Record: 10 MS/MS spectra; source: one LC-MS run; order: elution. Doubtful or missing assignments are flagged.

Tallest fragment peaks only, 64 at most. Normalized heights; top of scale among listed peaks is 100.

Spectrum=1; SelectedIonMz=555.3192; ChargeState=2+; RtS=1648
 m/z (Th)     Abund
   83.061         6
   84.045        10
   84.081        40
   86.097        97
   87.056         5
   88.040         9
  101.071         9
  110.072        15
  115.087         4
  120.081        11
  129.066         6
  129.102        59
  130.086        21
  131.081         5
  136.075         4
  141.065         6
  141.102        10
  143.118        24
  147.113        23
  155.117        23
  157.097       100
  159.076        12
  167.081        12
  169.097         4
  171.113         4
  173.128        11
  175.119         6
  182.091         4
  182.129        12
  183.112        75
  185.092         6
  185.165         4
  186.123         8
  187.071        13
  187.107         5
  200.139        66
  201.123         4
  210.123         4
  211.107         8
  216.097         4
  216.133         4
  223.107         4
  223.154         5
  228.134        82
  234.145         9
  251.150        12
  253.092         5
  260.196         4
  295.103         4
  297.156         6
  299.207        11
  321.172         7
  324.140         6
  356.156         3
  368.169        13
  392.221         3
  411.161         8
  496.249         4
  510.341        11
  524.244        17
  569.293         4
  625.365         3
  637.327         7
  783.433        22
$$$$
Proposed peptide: VGAVSADHLLK [0.99]
Elemental formula: C49H84N14O15
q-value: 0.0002
Peaks accounted for: 84.08 (imm K-NH3), 86.10 (imm L/I), 88.04 (imm D), 101.07 (int(GA-CO)), 110.07 (imm H), 129.07 (int(GA)), 129.10 (a2), 130.09 (y1-NH3), 131.08 (int(SA-CO)), 141.07 (int(SA-H2O)), 143.12 (int(AV-CO)), 147.11 (y1), 157.10 (b2), 159.08 (int(SA)), 169.10 (int(VS-H2O)), 171.11 (int(AV)), 187.07 (int(AD)), 187.11 (int(VS)), 200.14 (a3), 210.12 (b3-H2O), 223.15 (int(HL-CO)), 228.13 (b3), 251.15 (int(HL)), 253.09 (int(DH)), 260.20 (y2), 392.22 (y7++), 411.16 (int(SADH)), 510.34 (y4), 625.37 (y5), 783.43 (y7)

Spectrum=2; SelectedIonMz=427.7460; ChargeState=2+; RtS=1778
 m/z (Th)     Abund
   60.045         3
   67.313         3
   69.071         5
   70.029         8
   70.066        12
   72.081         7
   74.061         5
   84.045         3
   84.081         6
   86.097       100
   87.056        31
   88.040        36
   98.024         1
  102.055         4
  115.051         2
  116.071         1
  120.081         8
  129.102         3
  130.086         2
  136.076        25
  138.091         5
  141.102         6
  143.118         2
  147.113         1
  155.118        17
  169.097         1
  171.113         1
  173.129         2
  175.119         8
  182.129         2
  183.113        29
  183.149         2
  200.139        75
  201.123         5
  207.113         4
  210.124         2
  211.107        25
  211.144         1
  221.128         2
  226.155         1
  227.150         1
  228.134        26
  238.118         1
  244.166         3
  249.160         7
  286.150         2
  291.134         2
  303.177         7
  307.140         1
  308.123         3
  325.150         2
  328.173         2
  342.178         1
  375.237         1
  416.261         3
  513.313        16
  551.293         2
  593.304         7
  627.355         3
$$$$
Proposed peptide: NLNPLQR [0.95]
Elemental formula: C36H63N13O11
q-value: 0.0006
Peaks accounted for: 70.07 (imm P), 84.05 (imm Q-NH3), 86.10 (imm L/I), 87.06 (a1), 175.12 (y1), 183.15 (int(PL-CO)), 200.14 (a2), 210.12 (b2-H2O), 211.11 (b2-NH3), 211.14 (int(PL)), 228.13 (b2), 286.15 (y2-NH3), 303.18 (y2), 325.15 (b3-NH3), 342.18 (b3), 416.26 (y3), 513.31 (y4), 627.36 (y5)

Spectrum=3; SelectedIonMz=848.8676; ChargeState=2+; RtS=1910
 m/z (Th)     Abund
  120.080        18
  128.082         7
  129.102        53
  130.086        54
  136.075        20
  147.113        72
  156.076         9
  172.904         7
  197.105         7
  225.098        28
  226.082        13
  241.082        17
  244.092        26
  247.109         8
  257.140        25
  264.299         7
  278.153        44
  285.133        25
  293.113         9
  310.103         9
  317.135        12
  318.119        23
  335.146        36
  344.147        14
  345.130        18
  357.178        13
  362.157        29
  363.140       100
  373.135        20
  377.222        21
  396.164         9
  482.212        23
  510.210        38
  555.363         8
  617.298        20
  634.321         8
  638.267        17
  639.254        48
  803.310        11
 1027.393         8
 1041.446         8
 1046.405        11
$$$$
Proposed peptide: QNHFEYEDQEVMK [0.90]
Elemental formula: C73H105N19O26S
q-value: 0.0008
Peaks accounted for: 120.08 (imm F), 129.10 (y1-H2O), 130.09 (y1-NH3), 136.08 (imm Y), 147.11 (y1), 225.10 (b2-H2O), 226.08 (b2-NH3), 244.09 (int(DQ)), 257.14 (int(HF-CO)), 278.15 (y2), 285.13 (int(HF)), 293.11 (int(EY)), 357.18 (int(QEV)), 362.16 (b3-H2O), 363.14 (b3-NH3), 373.14 (int(EDQ)), 377.22 (y3), 510.21 (b4-NH3), 617.30 (y5-NH3), 634.32 (y5), 638.27 (b5-H2O), 639.25 (b5-NH3), 1041.45 (y8)

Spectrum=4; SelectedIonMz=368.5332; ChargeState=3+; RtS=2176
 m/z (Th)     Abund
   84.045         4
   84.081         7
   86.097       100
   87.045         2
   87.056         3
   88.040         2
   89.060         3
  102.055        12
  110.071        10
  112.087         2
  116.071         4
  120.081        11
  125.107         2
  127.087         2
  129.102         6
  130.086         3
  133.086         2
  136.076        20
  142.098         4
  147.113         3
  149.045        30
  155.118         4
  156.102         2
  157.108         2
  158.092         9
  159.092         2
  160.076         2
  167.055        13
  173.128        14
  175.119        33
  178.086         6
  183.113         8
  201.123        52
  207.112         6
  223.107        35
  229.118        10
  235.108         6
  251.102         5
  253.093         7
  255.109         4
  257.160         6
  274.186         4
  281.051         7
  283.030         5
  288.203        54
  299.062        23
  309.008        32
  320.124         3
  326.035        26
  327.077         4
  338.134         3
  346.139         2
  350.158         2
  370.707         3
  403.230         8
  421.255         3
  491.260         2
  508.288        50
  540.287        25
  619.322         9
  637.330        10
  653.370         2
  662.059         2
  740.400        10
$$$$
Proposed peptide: LSYSLHDIR [0.99]
Elemental formula: C49H78N14O15
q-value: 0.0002
Peaks accounted for: 86.10 (imm L/I), 88.04 (imm D), 110.07 (imm H), 112.09 (imm R-NH3), 136.08 (imm Y), 157.11 (y1-H2O), 158.09 (y1-NH3), 173.13 (a2), 175.12 (y1), 183.11 (b2-H2O), 201.12 (b2), 223.11 (int(SY-CO)), 229.12 (int(DI)), 251.10 (int(SY)), 253.09 (int(HD)), 288.20 (y2), 320.12 (int(SYS-H2O)), 338.13 (int(SYS)), 370.71 (y6++), 403.23 (y3), 540.29 (y4), 653.37 (y5), 740.40 (y6)

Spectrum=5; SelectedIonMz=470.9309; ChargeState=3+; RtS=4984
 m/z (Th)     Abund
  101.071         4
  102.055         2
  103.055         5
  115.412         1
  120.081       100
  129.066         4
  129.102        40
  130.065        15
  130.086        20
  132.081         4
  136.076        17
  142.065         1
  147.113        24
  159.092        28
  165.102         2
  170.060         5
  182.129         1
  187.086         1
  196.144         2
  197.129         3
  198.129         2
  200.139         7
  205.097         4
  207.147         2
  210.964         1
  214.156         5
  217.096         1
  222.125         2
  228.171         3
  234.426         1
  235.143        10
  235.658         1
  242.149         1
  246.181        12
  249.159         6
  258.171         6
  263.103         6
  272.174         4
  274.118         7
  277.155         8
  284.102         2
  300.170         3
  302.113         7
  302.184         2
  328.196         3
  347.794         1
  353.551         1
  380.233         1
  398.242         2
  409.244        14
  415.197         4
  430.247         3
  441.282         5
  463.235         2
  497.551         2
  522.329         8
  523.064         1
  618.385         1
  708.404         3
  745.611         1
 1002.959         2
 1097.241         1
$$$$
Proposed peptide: AKQIFDWLYVK [0.99]
Elemental formula: C70H103N15O16
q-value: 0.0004
Peaks accounted for: 101.07 (imm Q), 120.08 (imm F), 129.10 (y1-H2O), 130.09 (y1-NH3), 136.08 (imm Y), 147.11 (y1), 159.09 (imm W), 182.13 (b2-H2O), 200.14 (b2), 214.16 (int(QI-CO)), 228.17 (y2-H2O), 242.15 (int(QI)), 246.18 (y2), 249.16 (int(LY-CO)), 263.10 (int(FD)), 272.17 (int(WL-CO)), 274.12 (int(DW-CO)), 277.16 (int(LY)), 300.17 (int(WL)), 302.11 (int(DW)), 328.20 (b3), 409.24 (y3), 415.20 (int(DWL)), 441.28 (b4), 463.24 (int(WLY)), 522.33 (y4), 708.40 (y5)

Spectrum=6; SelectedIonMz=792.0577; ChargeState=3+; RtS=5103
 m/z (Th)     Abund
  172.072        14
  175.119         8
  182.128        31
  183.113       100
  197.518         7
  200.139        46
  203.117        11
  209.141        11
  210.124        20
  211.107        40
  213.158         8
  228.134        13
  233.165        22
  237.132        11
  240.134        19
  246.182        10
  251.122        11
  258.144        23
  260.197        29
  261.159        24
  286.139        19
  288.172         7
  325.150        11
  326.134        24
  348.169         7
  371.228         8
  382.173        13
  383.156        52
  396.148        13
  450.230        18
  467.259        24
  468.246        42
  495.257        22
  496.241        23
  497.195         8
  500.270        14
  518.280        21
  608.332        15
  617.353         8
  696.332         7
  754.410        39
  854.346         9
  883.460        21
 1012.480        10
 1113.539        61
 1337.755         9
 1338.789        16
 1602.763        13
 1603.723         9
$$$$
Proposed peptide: QVDGIIFMSGNVTEEHVEELK [0.90]
Elemental formula: C103H164N26O36S
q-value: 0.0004
Peaks accounted for: 172.07 (int(GN)), 200.14 (a2), 209.14 (int(HV-CO)), 210.12 (b2-H2O), 211.11 (b2-NH3), 228.13 (b2), 233.17 (int(IF-CO)), 237.13 (int(HV)), 260.20 (y2), 261.16 (int(IF)), 286.14 (int(DGI)), 325.15 (b3-H2O), 326.13 (b3-NH3), 371.23 (y3-H2O), 382.17 (b4-H2O), 383.16 (b4-NH3), 396.15 (int(EEH)), 495.26 (b5-H2O), 496.24 (b5-NH3), 497.20 (int(TEEH)), 500.27 (y4-H2O), 518.28 (y4), 608.33 (b6-H2O), 617.35 (y5), 754.41 (y6), 883.46 (y7), 1012.48 (y8), 1113.54 (y9), 1602.76 (b15-H2O), 1603.72 (b15-NH3)

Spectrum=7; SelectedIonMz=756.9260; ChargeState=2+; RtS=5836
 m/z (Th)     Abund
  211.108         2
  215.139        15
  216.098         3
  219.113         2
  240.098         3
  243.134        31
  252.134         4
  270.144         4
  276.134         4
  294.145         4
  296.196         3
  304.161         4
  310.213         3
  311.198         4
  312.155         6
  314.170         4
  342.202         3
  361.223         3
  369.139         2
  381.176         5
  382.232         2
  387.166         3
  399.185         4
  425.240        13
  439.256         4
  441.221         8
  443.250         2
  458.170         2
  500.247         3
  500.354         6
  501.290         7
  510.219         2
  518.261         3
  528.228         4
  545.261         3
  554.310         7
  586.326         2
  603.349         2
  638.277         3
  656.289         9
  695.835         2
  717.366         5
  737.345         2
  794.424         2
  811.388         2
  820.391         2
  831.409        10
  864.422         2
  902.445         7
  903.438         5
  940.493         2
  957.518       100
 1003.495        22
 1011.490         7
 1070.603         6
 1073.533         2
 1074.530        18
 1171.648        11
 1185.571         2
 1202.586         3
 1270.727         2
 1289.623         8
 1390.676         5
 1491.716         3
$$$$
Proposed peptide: IEVTIPMNDLVLR [0.90]
Elemental formula: C67H117N17O20S
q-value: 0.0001
Peaks accounted for: 215.14 (a2), 243.13 (b2), 342.20 (b3), 425.24 (b4-H2O), 443.25 (b4), 458.17 (int(PMND)), 500.35 (y4), 586.33 (y10++), 940.49 (y8-NH3), 957.52 (y8), 1070.60 (y9), 1171.65 (y10), 1270.73 (y11)

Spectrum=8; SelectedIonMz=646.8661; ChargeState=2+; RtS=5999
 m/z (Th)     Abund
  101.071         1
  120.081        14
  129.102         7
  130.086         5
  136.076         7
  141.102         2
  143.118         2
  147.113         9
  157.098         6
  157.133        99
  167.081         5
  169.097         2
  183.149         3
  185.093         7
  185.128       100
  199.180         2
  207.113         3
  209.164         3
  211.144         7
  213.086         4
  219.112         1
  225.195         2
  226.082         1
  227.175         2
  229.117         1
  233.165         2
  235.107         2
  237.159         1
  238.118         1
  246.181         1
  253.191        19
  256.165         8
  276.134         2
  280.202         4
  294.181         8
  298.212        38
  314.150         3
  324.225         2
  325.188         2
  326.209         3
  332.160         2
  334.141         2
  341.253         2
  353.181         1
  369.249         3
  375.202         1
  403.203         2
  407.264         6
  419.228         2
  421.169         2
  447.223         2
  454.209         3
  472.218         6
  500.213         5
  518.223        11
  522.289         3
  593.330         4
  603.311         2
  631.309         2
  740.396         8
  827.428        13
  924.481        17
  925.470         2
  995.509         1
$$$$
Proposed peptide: AIIAPSFADIFK [0.99]
Elemental formula: C63H97N13O16
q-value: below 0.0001
Peaks accounted for: 120.08 (imm F), 129.10 (y1-H2O), 130.09 (y1-NH3), 141.10 (int(AP-CO)), 147.11 (y1), 157.10 (int(PS-CO)), 157.13 (a2), 167.08 (int(PS-H2O)), 169.10 (int(AP)), 185.09 (int(PS)), 185.13 (b2), 199.18 (int(II-CO)), 207.11 (int(SF-CO)), 219.11 (int(FA)), 227.18 (int(II)), 229.12 (int(DI)), 235.11 (int(SF)), 280.20 (b3-H2O), 294.18 (y2), 298.21 (b3), 314.15 (int(PSF-H2O)), 332.16 (int(PSF)), 334.14 (int(FAD)), 341.25 (a4), 369.25 (b4), 407.26 (y3), 421.17 (int(SFAD)), 447.22 (int(FADI)), 518.22 (int(PSFAD)), 522.29 (y4), 593.33 (y5), 631.31 (int(PSFADI)), 740.40 (y6), 827.43 (y7), 924.48 (y8), 995.51 (y9)

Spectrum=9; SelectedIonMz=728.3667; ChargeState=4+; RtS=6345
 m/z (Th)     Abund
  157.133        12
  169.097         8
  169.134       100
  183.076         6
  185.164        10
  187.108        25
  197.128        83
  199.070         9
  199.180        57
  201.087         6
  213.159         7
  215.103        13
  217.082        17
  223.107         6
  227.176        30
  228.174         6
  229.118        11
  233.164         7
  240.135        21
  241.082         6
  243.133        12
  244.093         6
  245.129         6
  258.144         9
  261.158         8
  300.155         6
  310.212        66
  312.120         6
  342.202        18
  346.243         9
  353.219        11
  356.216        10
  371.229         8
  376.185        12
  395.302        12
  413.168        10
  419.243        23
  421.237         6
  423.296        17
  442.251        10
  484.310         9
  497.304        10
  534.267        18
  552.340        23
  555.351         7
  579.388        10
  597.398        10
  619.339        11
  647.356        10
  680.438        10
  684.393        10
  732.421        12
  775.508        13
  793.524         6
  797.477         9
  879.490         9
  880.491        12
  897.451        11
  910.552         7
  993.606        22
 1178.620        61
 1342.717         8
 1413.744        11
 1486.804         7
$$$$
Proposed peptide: EAESDVEEGADFLIVKPALSYLDIMR [0.60]
Peaks accounted for: 183.08 (b2-H2O), 201.09 (b2), 312.12 (b3-H2O), 419.24 (y3), 534.27 (y4), 647.36 (y5), 897.45 (y7), 1178.62 (y10)

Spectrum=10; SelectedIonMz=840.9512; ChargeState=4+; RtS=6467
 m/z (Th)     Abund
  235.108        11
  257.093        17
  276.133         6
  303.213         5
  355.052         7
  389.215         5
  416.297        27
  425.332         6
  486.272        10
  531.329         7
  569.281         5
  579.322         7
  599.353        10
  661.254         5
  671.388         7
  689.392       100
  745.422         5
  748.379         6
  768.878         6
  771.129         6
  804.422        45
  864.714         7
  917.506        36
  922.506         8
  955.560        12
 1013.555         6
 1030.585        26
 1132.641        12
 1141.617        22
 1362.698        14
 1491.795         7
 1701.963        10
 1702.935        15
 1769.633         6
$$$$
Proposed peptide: GGQSFLDPIFGALKIDPIEGFQLLDGTDLKR [0.90]
Elemental formula: C154H242N38O46
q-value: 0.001
Peaks accounted for: 235.11 (int(SF)), 276.13 (int(FQ)), 303.21 (y2), 389.22 (int(FQL)), 416.30 (y3), 486.27 (int(PIFGA)), 531.33 (y4), 599.35 (int(PIFGAL)), 671.39 (y6-H2O), 689.39 (y6), 804.42 (y7), 917.51 (y8), 1013.56 (y9-NH3), 1030.59 (y9), 1141.62 (y10-NH3), 1491.80 (y13)

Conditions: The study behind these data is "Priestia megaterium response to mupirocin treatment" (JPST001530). Organism(s): Priestia megaterium NBRC 15308 = ATCC 14581. The study examines the expression of two isoleucyl-tRNA synthetase genes (ileS1, constitutive; ileS2, stress-induced and conferring mupirocin resistance) in Priestia megaterium. Cells were grown under control conditions and with mupirocin, and their proteomes were analysed. Proteomic analysis of Priestia megaterium cells on a Q Exactive mass spectrometer. Peptides were generated by digestion with trypsin. The mass spectrometer was Q Exactive.